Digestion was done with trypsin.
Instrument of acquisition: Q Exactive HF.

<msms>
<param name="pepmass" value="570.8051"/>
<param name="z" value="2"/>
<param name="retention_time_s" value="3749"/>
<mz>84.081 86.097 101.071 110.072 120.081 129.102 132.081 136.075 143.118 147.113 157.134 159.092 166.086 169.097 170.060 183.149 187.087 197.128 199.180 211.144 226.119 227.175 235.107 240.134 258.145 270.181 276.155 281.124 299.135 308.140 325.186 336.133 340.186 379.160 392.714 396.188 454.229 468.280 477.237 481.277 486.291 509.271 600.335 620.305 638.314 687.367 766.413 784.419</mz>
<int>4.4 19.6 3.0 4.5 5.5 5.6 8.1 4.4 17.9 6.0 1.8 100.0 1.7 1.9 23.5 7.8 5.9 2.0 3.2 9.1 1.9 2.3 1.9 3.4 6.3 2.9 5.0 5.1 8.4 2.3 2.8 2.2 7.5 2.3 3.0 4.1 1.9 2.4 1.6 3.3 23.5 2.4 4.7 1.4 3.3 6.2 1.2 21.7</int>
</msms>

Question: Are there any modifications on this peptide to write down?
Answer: No modification to report.

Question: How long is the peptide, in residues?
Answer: A total of 10 residues.

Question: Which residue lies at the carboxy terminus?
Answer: Lysine, i.e. K.

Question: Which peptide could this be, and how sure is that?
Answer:
#1 AVWPSNPLEK | 99%

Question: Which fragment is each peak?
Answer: 159.092 (immonium W), 486.291 (y4), 784.419 (y7), 86.097 (immonium L/I), 143.118 (a2), 211.144 (int. PL), 299.135 (int. PSN), 183.149 (int. PL-28), 340.186 (int. PLE), 258.145 (y2-18), 687.367 (y6), 147.113 (y1), 129.102 (y1-18), 281.124 (int. PSN-18), 276.155 (y2), 600.335 (y5), 84.081 (immonium K-17), 396.188 (int. PSNP), 638.314 (int. PSNPLE), 392.714 (y7(2+)), 325.186 (int. NPL), 509.271 (int. PSNPL), 468.280 (y4-18), 454.229 (int. NPLE), 477.237 (y8-17(2+)), 766.413 (y7-18)

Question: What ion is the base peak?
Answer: m/z 159.092 is immonium W: the immonium ion of tryptophan.

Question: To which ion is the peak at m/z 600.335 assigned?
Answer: m/z 600.335 represents y5, namely the last 5 residues (NPLEK), charge 1+.

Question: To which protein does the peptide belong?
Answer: NADPH--cytochrome P450 reductase (NCP1, P16603), residues 308 to 317.

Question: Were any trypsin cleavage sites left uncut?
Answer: No.